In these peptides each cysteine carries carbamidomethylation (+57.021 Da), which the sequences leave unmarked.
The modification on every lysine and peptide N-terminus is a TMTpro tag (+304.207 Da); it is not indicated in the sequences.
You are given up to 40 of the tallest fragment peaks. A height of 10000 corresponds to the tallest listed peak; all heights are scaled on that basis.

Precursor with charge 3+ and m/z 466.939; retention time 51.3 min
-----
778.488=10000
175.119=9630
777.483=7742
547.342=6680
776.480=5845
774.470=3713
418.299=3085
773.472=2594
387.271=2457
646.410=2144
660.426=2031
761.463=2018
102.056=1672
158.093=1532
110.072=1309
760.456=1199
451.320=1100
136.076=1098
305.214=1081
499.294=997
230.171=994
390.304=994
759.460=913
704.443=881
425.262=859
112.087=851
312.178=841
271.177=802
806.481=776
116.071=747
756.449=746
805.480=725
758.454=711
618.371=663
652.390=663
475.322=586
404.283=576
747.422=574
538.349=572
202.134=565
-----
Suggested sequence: IEAENLLHR
Assignment confidence: confident
Mods: only the fixed ones
Theoretical neutral mass: 1397.7952 Da
Matched intensity: 37%
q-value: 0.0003
Measured neutral mass: 1397.795 Da
Residues whose order the peaks leave open: A3-E4
Identified fragments: 102.06 -> immonium E, 110.07 -> immonium H, 112.09 -> immonium R-NH3, 158.09 -> y1-NH3, 175.12 -> y1, 305.21 -> cleaved tag, 312.18 -> y2, 390.30 -> a1, 418.30 -> b1, 425.26 -> y3, 538.35 -> y4, 547.34 -> b2, 652.39 -> y5, 747.42 -> b4

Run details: The sample derives from Arabidopsis thaliana. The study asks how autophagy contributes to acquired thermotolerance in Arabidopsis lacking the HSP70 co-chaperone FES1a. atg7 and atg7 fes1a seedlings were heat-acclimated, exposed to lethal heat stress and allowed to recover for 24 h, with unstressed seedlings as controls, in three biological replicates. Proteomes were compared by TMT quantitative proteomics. Sample conditions: material: seedlings; medium: MS solid medium. Proteins were cut into peptides with trypsin. Measured on Q Exactive HF (HCD).